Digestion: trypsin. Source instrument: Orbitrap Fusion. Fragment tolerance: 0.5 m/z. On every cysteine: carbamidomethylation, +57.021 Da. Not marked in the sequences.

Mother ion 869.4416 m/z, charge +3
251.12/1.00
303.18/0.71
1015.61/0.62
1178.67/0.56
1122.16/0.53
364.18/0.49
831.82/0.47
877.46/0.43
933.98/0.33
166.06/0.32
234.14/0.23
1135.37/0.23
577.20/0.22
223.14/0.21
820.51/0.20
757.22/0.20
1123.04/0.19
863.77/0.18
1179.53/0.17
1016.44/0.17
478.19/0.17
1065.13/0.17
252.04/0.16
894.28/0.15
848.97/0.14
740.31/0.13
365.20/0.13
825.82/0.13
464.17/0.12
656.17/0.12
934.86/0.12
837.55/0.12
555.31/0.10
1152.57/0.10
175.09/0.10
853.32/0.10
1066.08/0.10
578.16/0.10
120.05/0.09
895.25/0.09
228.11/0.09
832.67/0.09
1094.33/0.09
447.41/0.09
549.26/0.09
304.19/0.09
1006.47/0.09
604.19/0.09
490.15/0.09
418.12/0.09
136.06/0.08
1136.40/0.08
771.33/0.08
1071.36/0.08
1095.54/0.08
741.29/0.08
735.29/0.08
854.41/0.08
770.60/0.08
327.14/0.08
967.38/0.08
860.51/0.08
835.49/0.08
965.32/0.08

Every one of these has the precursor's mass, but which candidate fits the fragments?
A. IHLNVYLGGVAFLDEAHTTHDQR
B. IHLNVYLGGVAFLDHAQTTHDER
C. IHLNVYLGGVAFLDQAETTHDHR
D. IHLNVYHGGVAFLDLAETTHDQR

A
In terms of matched b and y ions, the counts are 29 for A, 24 for B, 21 for C and 22 for D.

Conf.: 99%
Assigned peaks: b2 = 251.12 | y2 = 303.18 | y18++ = 1015.61 | y21++ = 1178.67 | y20++ = 1122.16 | b3 = 364.18 | y22+++ = 831.82 | y16++ = 877.46 | y17++ = 933.98 | b5 = 577.20 | a2 = 223.14 | y14++ = 820.51 | y6 = 757.22 | b4 = 478.19 | y19++ = 1065.13 | y7 = 894.28 | y15++ = 848.97 | b6 = 740.31 | b3 M+1 = 365.20 | y5 = 656.17 | y4 = 555.31 | b21++ = 1152.57 | y1 = 175.09 | b7 = 853.32 | b5 M+1 = 578.16 | F immonium = 120.05 | y7 M+1 = 895.25 | y9 = 1094.33 | a5 = 549.26 | y3 = 418.12 | Y immonium = 136.06 | y13++ = 771.33 | b6 M+1 = 741.29 | y12++ = 735.29 | b9 = 967.38 | b7-H2O = 835.49 | y8 = 965.32